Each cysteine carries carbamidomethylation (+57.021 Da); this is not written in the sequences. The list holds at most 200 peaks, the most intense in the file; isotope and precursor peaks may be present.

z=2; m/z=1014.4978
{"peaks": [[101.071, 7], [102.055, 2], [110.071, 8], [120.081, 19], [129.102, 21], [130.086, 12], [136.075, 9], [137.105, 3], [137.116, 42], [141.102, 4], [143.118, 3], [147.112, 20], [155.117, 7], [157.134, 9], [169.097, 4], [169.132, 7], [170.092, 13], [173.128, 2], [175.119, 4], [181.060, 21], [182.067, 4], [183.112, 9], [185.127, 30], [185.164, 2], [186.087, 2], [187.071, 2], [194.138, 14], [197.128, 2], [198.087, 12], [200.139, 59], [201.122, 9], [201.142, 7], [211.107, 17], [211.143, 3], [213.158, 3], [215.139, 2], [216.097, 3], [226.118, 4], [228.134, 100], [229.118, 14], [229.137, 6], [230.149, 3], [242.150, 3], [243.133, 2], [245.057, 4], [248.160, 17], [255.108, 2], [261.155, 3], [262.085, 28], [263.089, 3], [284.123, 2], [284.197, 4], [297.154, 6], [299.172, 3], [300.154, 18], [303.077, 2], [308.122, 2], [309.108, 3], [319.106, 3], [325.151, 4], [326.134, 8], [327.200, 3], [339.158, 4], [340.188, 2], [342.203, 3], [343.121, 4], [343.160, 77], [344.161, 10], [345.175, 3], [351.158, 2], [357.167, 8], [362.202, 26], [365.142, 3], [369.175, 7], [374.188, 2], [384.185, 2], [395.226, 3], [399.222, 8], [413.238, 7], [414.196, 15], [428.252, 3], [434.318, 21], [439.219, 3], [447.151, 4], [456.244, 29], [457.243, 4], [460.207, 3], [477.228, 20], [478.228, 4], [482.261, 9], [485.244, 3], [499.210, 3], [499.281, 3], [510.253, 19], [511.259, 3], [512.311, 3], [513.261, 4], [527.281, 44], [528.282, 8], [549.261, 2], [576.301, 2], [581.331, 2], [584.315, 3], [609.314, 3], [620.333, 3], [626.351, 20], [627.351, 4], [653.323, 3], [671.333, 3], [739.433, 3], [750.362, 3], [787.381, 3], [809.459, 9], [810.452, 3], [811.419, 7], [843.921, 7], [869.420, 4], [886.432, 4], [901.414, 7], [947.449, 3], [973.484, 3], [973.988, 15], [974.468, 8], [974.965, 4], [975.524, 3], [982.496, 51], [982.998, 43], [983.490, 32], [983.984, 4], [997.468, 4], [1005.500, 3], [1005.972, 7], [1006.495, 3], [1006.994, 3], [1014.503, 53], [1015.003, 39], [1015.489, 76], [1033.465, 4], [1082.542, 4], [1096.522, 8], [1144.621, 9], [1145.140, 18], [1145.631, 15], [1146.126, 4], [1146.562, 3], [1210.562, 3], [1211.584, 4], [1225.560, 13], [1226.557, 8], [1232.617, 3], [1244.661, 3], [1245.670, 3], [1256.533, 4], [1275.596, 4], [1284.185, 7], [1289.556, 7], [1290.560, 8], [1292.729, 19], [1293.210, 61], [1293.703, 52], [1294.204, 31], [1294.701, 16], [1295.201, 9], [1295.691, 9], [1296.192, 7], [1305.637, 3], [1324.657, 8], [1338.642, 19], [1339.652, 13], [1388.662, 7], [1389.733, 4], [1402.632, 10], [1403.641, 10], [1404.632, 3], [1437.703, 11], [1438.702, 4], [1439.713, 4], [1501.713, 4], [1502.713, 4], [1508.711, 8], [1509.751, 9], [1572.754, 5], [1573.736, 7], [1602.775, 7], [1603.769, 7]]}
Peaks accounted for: 101.071 Q immonium, 129.102 y1-H2O, 130.086 y1-NH3, 147.112 y1, 200.139 a2, 201.142 a2 iso1, 211.107 b2-NH3, 228.134 b2, 229.137 b2 iso1, 230.149 y2-H2O, 248.160 y2, 284.197 internal-LAV, 300.154 internal-DLA, 325.151 b3-H2O, 326.134 b3-NH3, 342.203 internal-LDL, 343.160 b3, 344.161 b3 iso1, 345.175 y3-NH3, 362.202 y3, 399.222 internal-DLAV, 413.238 internal-LDLA, 428.252 a4, 439.219 b4-NH3, 456.244 b4, 460.207 y4-NH3, 477.228 y4, 478.228 y4 iso1, 510.253 b5-NH3, 511.259 b5-NH3 iso1, 527.281 b5, 528.282 b5 iso1, 576.301 y5, 626.351 b6, 627.351 b6 iso1, 739.433 b7, 750.362 y7, 982.496 prec-CH4SO++, 982.998 prec-CH4SO++ iso1, 1005.500 prec-H2O++, 1014.503 prec++, 1015.003 prec++ iso1, 1225.560 y11-CH4SO, 1226.557 y11-CH4SO iso1, 1289.556 y11, 1290.560 y11 iso1, 1338.642 y12-CH4SO, 1339.652 y12-CH4SO iso1, 1501.713 y13, 1502.713 y13 iso1, 1572.754 y14
Best hit: NLDLAVLELM(ox)QSSVDNTK + a sodium ion in place of a proton (+21.982 Da) (site open)
Conf.: highly likely, 90%
Protein match: DNA-dependent protein kinase catalytic subunit (PRKDC, P78527)
Protein positions: 1574-1591
Organism: Homo sapiens

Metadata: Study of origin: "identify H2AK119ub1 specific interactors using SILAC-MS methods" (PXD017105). The origin of the sample is Homo sapiens. Conditions of this sample: strain: HEK293T; material: nuclear extract pull-down; extract: mononucleosome pull-down, in-gel digest; bait: H2AK119ub1 mononucleosome and unmodified H2A mononucleosome mixed. Protein digestion was performed with trypsin. Instrument and fragmentation method: Q Exactive, HCD.